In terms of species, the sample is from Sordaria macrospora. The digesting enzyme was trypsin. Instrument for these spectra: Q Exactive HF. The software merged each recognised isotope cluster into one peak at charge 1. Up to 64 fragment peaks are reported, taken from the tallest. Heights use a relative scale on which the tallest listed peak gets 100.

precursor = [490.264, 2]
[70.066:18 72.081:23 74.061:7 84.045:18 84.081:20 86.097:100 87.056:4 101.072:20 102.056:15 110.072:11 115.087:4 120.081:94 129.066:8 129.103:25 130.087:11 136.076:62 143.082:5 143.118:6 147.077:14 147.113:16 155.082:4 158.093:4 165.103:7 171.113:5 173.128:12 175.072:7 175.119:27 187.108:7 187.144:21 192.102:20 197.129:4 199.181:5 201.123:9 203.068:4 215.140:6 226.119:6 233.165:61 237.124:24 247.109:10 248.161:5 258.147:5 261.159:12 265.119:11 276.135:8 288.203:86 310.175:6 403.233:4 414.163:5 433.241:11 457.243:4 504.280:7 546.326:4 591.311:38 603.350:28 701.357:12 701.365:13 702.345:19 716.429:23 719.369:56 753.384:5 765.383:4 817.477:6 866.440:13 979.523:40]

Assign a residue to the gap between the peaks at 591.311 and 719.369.
The gap amounts to 128.058; the matching residue is glutamine (Q) at residue mass 128.059.

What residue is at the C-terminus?
R (arginine).

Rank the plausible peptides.
1. LFQSTDIR, 99%

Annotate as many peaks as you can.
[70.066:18[unknown] 72.081:23[unknown] 74.061:7[Imm-T] 84.045:18[Imm-Q-NH3] 84.081:20[unknown] 86.097:100[Imm-L/I] 87.056:4[unknown] 101.072:20[Imm-Q] 102.056:15[unknown] 110.072:11[unknown] 115.087:4[unknown] 120.081:94[Imm-F] 129.066:8[unknown] 129.103:25[unknown] 130.087:11[unknown] 136.076:62[unknown] 143.082:5[unknown] 143.118:6[unknown] 147.077:14[unknown] 147.113:16[unknown] 155.082:4[unknown] 158.093:4[y1-NH3+] 165.103:7[unknown] 171.113:5[unknown] 173.128:12[unknown] 175.072:7[unknown] 175.119:27[y1+] 187.108:7[unknown] 187.144:21[unknown] 192.102:20[unknown] 197.129:4[unknown] 199.181:5[unknown] 201.123:9[unknown] 203.068:4[unknown] 215.140:6[unknown] 226.119:6[unknown] 233.165:61[a2+] 237.124:24[unknown] 247.109:10[unknown] 248.161:5[unknown] 258.147:5[unknown] 261.159:12[b2+] 265.119:11[unknown] 276.135:8[internal FQ] 288.203:86[y2+] 310.175:6[unknown] 403.233:4[y3+] 414.163:5[unknown] 433.241:11[unknown] 457.243:4[unknown] 504.280:7[y4+] 546.326:4[unknown] 591.311:38[y5+] 603.350:28[unknown] 701.357:12[y6-H2O+] 701.365:13[unknown] 702.345:19[y6-NH3+] 716.429:23[unknown] 719.369:56[y6+] 753.384:5[unknown] 765.383:4[unknown] 817.477:6[unknown] 866.440:13[y7+] 979.523:40[prec+]]

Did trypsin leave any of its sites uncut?
No missed sites.

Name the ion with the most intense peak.
Peak m/z 86.097 -> Imm-L/I: the immonium ion of leucine or isoleucine.